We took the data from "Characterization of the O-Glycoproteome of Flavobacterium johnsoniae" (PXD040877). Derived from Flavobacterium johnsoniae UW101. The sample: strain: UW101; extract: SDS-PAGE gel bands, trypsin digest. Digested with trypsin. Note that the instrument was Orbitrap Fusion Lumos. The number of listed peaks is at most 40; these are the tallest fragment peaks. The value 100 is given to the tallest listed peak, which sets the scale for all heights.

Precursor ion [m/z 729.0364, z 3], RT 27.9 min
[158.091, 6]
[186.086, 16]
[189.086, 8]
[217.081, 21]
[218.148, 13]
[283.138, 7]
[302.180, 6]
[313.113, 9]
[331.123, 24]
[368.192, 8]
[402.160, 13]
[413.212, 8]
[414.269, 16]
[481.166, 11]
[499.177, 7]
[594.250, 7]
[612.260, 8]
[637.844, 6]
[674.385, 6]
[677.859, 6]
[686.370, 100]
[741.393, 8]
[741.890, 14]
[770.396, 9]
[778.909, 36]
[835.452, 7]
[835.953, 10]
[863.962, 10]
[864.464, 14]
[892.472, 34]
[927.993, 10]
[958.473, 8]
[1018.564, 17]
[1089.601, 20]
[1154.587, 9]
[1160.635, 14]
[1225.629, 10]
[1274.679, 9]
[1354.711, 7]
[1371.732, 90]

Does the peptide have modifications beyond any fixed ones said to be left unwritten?
The answer is no.

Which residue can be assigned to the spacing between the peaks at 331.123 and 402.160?
A gap of 71.037 fits alanine (A), residue mass 71.037.

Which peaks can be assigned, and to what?
| m/z | ion |
|---|---|
| 686.37 | y13^2 |
| 1371.73 | y13 |
| 778.91 | y15^2 |
| 892.47 | y18^2 |
| 331.12 | b3 |
| 217.08 | b2 |
| 1089.60 | y10 |
| 1018.56 | y9 |
| 186.09 | internal NA |
| 414.27 | y4 |
| 864.46 | y17^2 isotope |
| 1160.64 | y11 |
| 741.89 | y14-NH3^2 |
| 218.15 | y2 |
| 402.16 | b4 |
| 863.96 | y17^2 |
| 835.95 | y16^2 isotope |
| 927.99 | y19^2 |
| 770.40 | y15-NH3^2 |
| 1274.68 | y12 |
| 313.11 | b3-H2O |
| 741.39 | y14-H2O^2 |
| 612.26 | b7-NH3 |
| 189.09 | a2 |
| 835.45 | y16^2 |
| 499.18 | b6-NH3 |
| 1354.71 | y13-NH3 |
| 283.14 | internal GQP |
| 674.39 | y6 |
| 637.84 | y12^2 |
| 158.09 | internal NA-CO |
| 677.86 | y13-NH3^2 |

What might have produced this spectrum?
TDNAGGLGQPNAASTRPYPVAK, very strong

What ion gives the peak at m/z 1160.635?
For m/z 1160.635, the assignment is y11: the last 11 residues (AASTRPYPVAK), charge 1+.

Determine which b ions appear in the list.
b2, b3 and b4.

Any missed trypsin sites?
Zero missed sites.